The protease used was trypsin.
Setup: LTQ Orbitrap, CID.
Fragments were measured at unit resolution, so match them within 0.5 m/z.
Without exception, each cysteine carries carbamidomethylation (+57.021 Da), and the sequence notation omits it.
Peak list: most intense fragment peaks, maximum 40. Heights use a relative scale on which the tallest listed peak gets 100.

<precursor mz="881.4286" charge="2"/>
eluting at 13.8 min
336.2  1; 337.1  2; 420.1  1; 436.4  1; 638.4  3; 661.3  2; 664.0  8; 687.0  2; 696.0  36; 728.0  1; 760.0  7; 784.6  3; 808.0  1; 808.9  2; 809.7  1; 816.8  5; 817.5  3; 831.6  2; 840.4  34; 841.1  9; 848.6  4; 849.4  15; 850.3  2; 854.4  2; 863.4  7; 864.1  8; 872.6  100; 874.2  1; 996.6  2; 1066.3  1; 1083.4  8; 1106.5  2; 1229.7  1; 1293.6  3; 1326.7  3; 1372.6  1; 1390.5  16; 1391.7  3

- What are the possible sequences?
  ENKPPLSQTEAM(+15.99)SGTR
Estimated probability: 0.99
Competing matches: -

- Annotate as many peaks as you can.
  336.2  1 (n/a); 337.1  2 (n/a); 420.1  1 (n/a); 436.4  1 (n/a); 638.4  3 (y_6); 661.3  2 (b_6-18); 664.0  8 (n/a); 687.0  2 (n/a); 696.0  36 (y_13^2); 728.0  1 (n/a); 760.0  7 (y_14^2); 784.6  3 (n/a); 808.0  1 (n/a); 808.9  2 (n/a); 809.7  1 (n/a); 816.8  5 (y_15^2); 817.5  3 (n/a); 831.6  2 (n/a); 840.4  34 (n/a); 841.1  9 (n/a); 848.6  4 (n/a); 849.4  15 (n/a); 850.3  2 (n/a); 854.4  2 (n/a); 863.4  7 (n/a); 864.1  8 (n/a); 872.6  100 (precursor-18^2); 874.2  1 (n/a); 996.6  2 (y_9); 1066.3  1 (n/a); 1083.4  8 (y_10); 1106.5  2 (n/a); 1229.7  1 (n/a); 1293.6  3 (y_12); 1326.7  3 (n/a); 1372.6  1 (n/a); 1390.5  16 (y_13); 1391.7  3 (y_13 M+1)

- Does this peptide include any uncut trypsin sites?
  Count: 0.

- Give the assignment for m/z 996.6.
  The ion y_9 gives the peak at m/z 996.6; it corresponds to the last 9 residues (QTEAMSGTR), charge 1+.

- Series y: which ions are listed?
  y6, y9, y10, y12, y13, y14 and y15.